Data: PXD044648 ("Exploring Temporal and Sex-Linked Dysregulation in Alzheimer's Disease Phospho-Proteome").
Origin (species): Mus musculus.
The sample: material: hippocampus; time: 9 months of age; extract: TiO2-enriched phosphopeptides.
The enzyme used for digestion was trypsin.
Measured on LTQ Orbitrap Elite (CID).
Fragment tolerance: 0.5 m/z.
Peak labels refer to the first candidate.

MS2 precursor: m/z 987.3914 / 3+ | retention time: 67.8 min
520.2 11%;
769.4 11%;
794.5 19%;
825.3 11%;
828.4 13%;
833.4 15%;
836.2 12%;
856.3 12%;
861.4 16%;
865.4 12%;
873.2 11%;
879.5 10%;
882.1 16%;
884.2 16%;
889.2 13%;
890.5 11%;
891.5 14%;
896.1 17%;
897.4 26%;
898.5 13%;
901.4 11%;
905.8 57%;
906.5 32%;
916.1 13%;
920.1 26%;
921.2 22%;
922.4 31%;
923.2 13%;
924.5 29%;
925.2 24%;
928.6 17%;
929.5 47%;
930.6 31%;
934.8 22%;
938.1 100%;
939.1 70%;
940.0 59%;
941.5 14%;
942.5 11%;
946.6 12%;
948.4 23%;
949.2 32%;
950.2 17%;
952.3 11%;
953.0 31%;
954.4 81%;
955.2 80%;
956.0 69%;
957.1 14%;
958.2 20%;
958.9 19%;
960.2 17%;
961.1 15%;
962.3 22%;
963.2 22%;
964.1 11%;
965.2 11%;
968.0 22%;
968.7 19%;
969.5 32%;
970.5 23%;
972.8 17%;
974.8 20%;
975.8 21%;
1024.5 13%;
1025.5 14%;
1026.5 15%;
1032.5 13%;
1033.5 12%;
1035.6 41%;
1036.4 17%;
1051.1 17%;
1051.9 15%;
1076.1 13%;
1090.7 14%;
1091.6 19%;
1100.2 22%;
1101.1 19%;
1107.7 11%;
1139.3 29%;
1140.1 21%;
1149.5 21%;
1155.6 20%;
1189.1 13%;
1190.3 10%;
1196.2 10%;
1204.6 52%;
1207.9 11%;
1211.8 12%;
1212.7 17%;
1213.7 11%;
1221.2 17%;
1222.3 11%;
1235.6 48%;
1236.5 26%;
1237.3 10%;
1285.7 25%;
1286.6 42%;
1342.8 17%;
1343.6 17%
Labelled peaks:
ion	m/z
b5	520.2
b8	861.4
y8	897.4
y8 isotope	898.5
b9	1024.5
y9	1025.5
b17^2	1032.5
b18^2	1076.1
y20^2	1221.2
b22^2 or y21^2	1285.7
Peptide: GHVPEPEDYGC[+57.0215]S[+79.9663]PDEWQSSQFGDEK (prob. 0.90)
Elemental formula: C123H171N32O50PS; Theoretical neutral mass: 2959.1280 Da; Backbone bonds with an ion: 6 of 24; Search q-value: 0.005; Organism: Mus musculus; Peptide ends: one end was not made by the enzyme; Order taken from the database: G1-E5, P6-D8, G10-W16, S19-K25